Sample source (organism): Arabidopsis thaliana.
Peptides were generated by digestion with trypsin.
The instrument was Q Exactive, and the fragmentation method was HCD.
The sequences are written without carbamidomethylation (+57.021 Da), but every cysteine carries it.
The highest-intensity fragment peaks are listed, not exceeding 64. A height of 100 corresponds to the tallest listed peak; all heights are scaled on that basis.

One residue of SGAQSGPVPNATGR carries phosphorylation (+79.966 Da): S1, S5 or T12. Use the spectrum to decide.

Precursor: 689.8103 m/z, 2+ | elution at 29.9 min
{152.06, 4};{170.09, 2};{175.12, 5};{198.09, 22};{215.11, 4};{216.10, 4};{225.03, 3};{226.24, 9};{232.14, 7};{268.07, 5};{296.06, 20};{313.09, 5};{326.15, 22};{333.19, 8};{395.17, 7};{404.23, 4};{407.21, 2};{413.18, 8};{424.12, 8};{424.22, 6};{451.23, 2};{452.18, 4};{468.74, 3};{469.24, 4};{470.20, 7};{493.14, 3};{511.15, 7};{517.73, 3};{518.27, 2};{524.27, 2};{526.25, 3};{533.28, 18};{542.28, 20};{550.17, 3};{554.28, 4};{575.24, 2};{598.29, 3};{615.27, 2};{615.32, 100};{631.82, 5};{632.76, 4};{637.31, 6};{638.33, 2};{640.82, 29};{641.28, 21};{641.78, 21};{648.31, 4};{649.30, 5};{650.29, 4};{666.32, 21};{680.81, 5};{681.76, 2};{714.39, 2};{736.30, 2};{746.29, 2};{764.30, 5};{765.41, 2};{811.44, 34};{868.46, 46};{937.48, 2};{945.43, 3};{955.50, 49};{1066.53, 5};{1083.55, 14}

The modification lies on S1, hence S(+79.97)GAQSGPVPNATGR. When tested against b3 at 296.06, y11(2+) at 542.28 and y10 at 955.50, the placement at S1 holds and the placement at S5 does not. Putting the modification on S1 matches y6 at 615.32, y9 at 868.46 and y10 at 955.50; putting it on T12 does not.

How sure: high, 99%
Annotated peaks: y1 +R = 175.12, y2 +G = 232.14, y3 +T = 333.19, y4 +A = 404.23, y5 +N = 518.27, y6 +P = 615.32, y7 +V = 714.39, y8 +P = 811.44, y9 +G = 868.46, y10 +S = 955.50, y11 +Q = 1083.55, y11(2+) = 542.28, b2 +S(+79.97)G = 225.03, b3 +A = 296.06, b4 +Q = 424.12, b5 +S = 511.15, b8 +GPV = 764.30, y2-17 = 215.11, y6-17 = 598.29, y10-18 = 937.48, y11-17 = 1066.53, y11-18(2+) = 533.28, b3-98 = 198.09, b4-98 = 326.15, b5-98 = 413.18, b5-18 = 493.14, b6-98 = 470.20, b6-18 = 550.17, b8-98 = 666.32, b8-18 = 746.29, a3 = 268.07, a8 = 736.30, precursor-98(2+) = 640.82, precursor-18(2+) = 680.81, int(QS) = 216.10